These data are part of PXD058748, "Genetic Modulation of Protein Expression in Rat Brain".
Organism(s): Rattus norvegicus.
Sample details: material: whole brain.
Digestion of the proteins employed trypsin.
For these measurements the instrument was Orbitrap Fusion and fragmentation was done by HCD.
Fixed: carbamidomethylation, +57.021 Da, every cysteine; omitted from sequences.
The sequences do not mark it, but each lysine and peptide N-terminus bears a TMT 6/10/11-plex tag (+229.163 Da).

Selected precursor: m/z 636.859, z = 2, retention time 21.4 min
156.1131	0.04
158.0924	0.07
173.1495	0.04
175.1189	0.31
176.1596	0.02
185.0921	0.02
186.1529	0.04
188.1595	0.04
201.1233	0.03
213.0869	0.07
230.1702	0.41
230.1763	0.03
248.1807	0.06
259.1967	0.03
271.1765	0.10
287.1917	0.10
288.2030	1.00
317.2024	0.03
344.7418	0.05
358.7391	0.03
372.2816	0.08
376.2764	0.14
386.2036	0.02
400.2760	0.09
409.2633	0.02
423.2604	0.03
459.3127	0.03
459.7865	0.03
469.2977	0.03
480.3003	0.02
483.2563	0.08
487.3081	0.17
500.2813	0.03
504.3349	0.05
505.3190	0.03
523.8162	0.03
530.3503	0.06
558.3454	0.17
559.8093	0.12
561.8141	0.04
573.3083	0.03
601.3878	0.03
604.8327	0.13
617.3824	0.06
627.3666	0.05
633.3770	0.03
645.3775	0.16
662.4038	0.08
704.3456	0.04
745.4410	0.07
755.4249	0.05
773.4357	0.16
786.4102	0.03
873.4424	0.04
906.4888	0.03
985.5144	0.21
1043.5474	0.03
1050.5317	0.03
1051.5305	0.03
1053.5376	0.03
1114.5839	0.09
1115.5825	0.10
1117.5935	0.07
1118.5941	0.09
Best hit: GLSASQPDIR - 0.99
Modified residues: only the fixed ones | Theoretical neutral mass: 1271.7037 Da | Explained intensity: 68% | Cleavages seen: 8 of 9 | Source protein: Zinc finger FYVE domain-containing protein 16 (Zfyve16, D4ADF6) | Location: 629-638 | Organism: Rattus norvegicus
Annotated peaks:
| m/z | ion |
|---|---|
| 175.1189 | y1 |
| 288.2030 | y2 |
| 500.2813 | y4 |
| 786.4102 | y7 |
| 873.4424 | y8 |
| 287.1917 | b1 |
| 400.2760 | b2 |
| 487.3081 | b3 |
| 558.3454 | b4 |
| 645.3775 | b5 |
| 773.4357 | b6 |
| 985.5144 | b8 |
| 158.0924 | y1-NH3 |
| 271.1765 | y2-NH3 |
| 386.2036 | y3-NH3 |
| 483.2563 | y4-NH3 |
| 469.2977 | b3-H2O |
| 627.3666 | b5-H2O |
| 755.4249 | b6-H2O |
| 259.1967 | a1 |
| 372.2816 | a2 |
| 459.3127 | a3 |
| 530.3503 | a4 |
| 617.3824 | a5 |
| 745.4410 | a6 |
| 185.0921 | PD-CO internal |
| 201.1233 | LS internal |
| 213.0869 | PD internal |
| 230.1702 | whole tag |